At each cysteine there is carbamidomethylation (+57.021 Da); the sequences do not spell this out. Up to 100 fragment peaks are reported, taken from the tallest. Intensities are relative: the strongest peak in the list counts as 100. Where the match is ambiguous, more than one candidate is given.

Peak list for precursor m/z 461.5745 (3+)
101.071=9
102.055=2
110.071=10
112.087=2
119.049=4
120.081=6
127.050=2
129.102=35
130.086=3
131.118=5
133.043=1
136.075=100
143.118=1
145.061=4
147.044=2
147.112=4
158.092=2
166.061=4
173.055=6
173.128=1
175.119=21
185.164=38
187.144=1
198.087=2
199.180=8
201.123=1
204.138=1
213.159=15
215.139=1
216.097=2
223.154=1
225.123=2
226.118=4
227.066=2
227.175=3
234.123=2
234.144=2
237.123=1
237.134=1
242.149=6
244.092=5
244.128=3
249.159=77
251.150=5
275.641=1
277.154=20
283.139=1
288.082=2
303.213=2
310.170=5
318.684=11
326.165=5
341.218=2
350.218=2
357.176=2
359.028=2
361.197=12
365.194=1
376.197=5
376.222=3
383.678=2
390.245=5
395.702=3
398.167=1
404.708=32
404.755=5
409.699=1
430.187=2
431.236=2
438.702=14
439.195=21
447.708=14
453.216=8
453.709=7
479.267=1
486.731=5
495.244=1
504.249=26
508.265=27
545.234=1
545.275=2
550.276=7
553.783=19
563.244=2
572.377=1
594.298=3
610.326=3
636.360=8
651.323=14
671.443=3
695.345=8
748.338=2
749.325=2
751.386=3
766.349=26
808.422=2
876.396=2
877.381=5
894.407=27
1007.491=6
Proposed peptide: YIVLQDTCSKR
Chance of being right: 99%
PTMs: only the fixed ones
Monoisotopic mass: 1381.7024 Da
Precursor error: -0.5 ppm
Share of listed intensity explained: 63%
Protein: Collagen alpha-2(V) chain (COL5A2, P05997)
Protein positions: 1443-1453
Species: Homo sapiens
Precursor neutral mass: 1381.702 Da
Residues whose order the peaks leave open: none
Peak labels: {"136.075": "imm. Y", "249.159": "a2+", "185.164": "int IV-CO", "894.407": "y7+", "766.349": "y6+", "504.249": "y8++", "439.195": "y7-NH3++", "175.119": "y1+", "277.154": "b2+", "553.783": "y9++", "213.159": "int IV", "651.323": "y5+", "438.702": "y7-H2O++", "447.708": "y7++", "101.071": "imm. Q", "550.276": "y4+", "242.149": "int LQ", "1007.491": "y8+", "877.381": "y7-NH3+", "244.092": "int QD", "326.165": "y5++", "390.245": "y3+", "610.326": "y10++", "376.222": "b3+", "158.092": "y1-NH3+", "357.176": "int LQD", "876.396": "y7-H2O+", "216.097": "int QD-CO", "748.338": "y6-H2O+", "383.678": "y6++", "749.325": "y6-NH3+", "545.275": "y9-NH3++", "303.213": "y2+", "341.218": "int VLQ", "112.087": "imm. R-NH3", "495.244": "y8-H2O++", "275.641": "y4++", "133.043": "imm. C(cam)"}

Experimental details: Taxon: Homo sapiens. The sample: method: strong cation exchange fractionation; extract: strong cation exchange peptide fraction; fraction: SCX fraction X. Digestion: trypsin. Fragmented by HCD.